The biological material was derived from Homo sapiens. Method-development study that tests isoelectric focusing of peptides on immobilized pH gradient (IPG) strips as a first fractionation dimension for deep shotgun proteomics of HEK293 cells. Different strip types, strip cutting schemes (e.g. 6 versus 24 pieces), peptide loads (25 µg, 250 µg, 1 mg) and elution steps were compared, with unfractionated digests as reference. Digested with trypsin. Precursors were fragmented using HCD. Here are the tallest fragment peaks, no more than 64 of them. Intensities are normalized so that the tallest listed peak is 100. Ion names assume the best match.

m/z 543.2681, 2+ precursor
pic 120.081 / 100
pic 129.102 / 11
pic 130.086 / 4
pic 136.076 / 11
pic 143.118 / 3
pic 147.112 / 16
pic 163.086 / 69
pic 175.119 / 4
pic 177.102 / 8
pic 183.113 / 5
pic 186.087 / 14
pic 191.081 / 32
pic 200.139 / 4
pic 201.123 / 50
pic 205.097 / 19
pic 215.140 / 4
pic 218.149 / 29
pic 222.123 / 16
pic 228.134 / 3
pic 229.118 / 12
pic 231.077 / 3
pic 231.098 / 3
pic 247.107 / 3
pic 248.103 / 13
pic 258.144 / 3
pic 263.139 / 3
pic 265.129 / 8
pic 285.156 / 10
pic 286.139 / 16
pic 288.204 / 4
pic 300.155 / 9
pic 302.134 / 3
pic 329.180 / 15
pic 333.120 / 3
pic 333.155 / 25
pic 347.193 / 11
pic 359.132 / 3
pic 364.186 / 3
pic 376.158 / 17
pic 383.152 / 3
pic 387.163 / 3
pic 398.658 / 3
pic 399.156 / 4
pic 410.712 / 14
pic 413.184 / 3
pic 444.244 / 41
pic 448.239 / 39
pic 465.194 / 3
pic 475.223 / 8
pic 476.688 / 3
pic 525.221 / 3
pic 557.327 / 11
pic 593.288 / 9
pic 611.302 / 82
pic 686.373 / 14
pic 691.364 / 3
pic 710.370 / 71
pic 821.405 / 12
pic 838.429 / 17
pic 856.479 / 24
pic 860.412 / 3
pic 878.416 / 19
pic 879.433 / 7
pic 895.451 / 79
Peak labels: 147.112 = y1, 218.149 = y2, 347.193 = y3, 448.239 = y4, 611.302 = y5, 710.370 = y6, 838.429 = y7, 895.451 = y8, 191.081 = b1, 248.103 = b2, 376.158 = b3, 129.102 = y1-H2O, 130.086 = y1-NH3, 200.139 = y2-H2O, 201.123 = y2-NH3, 329.180 = y3-H2O, 593.288 = y5-H2O, 821.405 = y7-NH3, 410.712 = y7-H2O²⁺, 878.416 = y8-NH3, 359.132 = b3-NH3, 163.086 = a1, 186.087 = internal GQ, 228.134 = internal QV, 231.098 = internal TE, 263.139 = internal VY, 285.156 = internal GQV, 302.134 = internal TEA, 364.186 = internal VYT, 465.194 = internal YTEA, 120.081 = immonium F, 136.076 = immonium Y
Sequence: [Carbamyl]-FGQVYTEAK (99%)
Mods: carbamylation on the N-terminus
Mass error: +2.5 ppm
From protein: Dolichyl-diphosphooligosaccharide--protein glycosyltransferase subunit STT3A (STT3A, P46977)
Residues: 647-655
Organism: Homo sapiens
Order taken from the database: none